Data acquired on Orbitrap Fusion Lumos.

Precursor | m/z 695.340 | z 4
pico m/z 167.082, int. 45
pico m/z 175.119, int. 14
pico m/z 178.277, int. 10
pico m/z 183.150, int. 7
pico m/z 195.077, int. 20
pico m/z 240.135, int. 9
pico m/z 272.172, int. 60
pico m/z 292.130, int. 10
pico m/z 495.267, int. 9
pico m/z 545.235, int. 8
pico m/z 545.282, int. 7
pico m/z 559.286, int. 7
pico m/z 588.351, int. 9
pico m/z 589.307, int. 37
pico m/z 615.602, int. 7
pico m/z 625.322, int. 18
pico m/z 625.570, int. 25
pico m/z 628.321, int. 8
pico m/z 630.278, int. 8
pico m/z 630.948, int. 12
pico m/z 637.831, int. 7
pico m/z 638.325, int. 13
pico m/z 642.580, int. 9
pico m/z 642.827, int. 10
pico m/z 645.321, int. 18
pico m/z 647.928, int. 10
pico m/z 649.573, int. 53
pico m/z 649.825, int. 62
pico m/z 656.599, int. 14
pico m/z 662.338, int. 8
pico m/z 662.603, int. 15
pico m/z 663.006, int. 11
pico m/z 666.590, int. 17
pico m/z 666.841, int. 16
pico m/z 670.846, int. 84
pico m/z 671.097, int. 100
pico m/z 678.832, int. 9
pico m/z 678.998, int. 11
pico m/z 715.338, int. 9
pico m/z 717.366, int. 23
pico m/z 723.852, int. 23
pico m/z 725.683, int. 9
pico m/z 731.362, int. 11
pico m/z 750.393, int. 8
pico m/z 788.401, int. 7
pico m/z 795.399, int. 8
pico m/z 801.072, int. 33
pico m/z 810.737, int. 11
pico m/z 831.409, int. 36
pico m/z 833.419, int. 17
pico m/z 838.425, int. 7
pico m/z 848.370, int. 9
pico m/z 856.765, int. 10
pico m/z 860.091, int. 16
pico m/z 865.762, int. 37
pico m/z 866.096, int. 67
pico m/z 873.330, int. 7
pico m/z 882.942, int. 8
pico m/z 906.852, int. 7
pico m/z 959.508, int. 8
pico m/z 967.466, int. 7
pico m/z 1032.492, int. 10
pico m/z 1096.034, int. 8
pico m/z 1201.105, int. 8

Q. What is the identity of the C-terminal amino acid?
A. Arginine, i.e. R.

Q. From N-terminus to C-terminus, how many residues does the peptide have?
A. The peptide is 24 residues long.

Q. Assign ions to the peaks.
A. y1 +R 175.12, y5 589.31, y6 +Q 717.37, y7 +N 831.41, y8 +K 959.51, y11²⁺ +SVE 637.83, y13²⁺ +GD 723.85, y15²⁺ +TK 838.43, y15³⁺ 559.29, y17²⁺ +EE 967.47, y17³⁺ 645.32, y19²⁺ +KE 1096.03, y21²⁺ +PI 1201.11, y21³⁺ 801.07, y22³⁺ +P 833.42, y22⁴⁺ 625.32, y13-NH3²⁺ 715.34, prec-H3PO4⁴⁺ 670.85, y22⁴⁺ 13C 625.57, prec-H3PO4⁴⁺ 13C 671.10

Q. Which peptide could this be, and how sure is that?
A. IS(+79.97)PPIKEEETKGDSVEKNQGTQQR
Confidence: 0.99